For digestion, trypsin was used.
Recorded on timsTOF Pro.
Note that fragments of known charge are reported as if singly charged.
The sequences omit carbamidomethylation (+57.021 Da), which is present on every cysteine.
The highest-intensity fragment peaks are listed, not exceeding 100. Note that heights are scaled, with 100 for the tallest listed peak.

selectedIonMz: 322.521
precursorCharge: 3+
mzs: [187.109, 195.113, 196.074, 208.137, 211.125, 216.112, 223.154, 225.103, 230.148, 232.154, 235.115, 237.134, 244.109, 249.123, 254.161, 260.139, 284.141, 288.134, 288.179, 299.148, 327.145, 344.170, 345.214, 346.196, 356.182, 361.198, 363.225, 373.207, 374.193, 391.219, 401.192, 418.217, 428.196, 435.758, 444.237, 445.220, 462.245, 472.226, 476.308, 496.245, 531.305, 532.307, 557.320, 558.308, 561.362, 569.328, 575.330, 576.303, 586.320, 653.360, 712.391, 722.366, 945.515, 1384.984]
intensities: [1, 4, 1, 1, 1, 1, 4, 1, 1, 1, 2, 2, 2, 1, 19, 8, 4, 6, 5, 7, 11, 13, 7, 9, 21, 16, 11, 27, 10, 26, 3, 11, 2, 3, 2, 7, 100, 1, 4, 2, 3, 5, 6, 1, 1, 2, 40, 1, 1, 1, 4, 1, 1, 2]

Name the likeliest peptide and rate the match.
#1 RPHITWR, confident, 98%

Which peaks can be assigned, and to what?
  187.109 b3-18(2+)
  237.134 b2-17
  254.161 b2
  260.139 internal-TW-28
  288.134 internal-TW
  344.170 y2-17
  361.198 y2
  363.225 a3
  373.207 b3-18
  374.193 b3-17
  391.219 b3
  444.237 y3-18
  445.220 y3-17
  462.245 y3
  557.320 y4-18
  558.308 y4-17
  575.330 y4
  712.391 y5

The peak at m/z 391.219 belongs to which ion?
m/z: 391.219 | Ion: b3 | Description: the first 3 residues (RPH), charge 1+

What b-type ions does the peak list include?
b2 and b3.